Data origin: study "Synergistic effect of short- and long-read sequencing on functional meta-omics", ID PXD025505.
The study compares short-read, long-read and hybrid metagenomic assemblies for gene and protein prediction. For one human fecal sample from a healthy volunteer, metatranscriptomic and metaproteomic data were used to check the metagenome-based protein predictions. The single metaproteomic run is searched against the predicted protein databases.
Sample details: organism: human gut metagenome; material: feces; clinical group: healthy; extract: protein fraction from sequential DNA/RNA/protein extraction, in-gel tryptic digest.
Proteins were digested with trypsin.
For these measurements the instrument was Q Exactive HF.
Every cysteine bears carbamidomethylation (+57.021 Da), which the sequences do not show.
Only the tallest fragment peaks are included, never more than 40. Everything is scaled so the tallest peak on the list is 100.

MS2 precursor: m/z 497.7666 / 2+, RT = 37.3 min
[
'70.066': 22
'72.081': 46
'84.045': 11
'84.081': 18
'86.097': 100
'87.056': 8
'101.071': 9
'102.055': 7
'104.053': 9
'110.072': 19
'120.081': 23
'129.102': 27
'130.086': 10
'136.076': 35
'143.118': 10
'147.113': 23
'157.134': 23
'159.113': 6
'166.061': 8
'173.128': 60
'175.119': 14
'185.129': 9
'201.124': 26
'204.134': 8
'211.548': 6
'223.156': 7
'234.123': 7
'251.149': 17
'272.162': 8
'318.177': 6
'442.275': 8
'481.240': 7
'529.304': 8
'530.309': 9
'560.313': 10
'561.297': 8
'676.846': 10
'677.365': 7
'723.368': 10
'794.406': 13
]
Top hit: SLALEYNGK
Probability: 99%
Bonds covered: 6 of 8
Observed mass: 993.519 Da
Residues the ladder does not order: S1-L2, L4-E5
Fragment annotation: 84.045 immonium E-H2O, 84.081 immonium K-NH3, 86.097 immonium L/I, 87.056 immonium N, 102.055 immonium E, 129.102 y1-H2O, 130.086 y1-NH3, 136.076 immonium Y, 147.113 y1, 157.134 int(LA-CO), 173.128 a2, 185.129 int(LA), 201.124 b2, 204.134 y2, 272.162 b3, 318.177 y3, 481.240 y4, 723.368 y6, 794.406 y7